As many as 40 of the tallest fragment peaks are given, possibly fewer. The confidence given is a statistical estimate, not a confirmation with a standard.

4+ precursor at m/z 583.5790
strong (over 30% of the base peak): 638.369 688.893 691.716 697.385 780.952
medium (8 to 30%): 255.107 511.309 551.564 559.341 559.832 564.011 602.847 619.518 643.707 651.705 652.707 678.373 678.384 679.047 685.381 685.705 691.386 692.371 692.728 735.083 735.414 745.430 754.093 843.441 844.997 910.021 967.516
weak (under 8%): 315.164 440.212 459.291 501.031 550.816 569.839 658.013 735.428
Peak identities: y10-NH3++ at 550.816, y21++++ at 551.564, y10++ at 559.341, y11++ at 602.847, y12++ at 638.369, y19+++ at 678.384, y13++ at 688.893, y20+++ at 697.385, y21+++ at 735.083, y21+++ isotope at 735.414, y14++ at 745.430, y22+++ at 754.093, y15++ at 780.952, y16++ at 844.997
Interpretation: AGLGSQEKALTASPPAARRSLLH
ID confidence: near certain
Modified residues: none
Elemental formula: C100H171N33O31
Error: +2.1 ppm
Backbone bonds with an ion: 11 of 22
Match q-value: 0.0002
From protein: SH3 and multiple ankyrin repeat domains protein 1 (Shank1, D3YZU1)
Residues: 1430-1452
Protein's organism: Mus musculus
Precursor neutral mass: 2330.287 Da
Residues whose order the peaks leave open: S5-E7, P14-H23

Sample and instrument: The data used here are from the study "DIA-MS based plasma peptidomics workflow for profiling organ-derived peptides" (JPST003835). The sample is from Mus musculus. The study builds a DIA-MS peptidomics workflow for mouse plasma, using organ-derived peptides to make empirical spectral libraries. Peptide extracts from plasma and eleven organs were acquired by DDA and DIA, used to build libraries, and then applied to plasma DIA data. No protease was used to prepare these peptides. Instrument = timsTOF HT.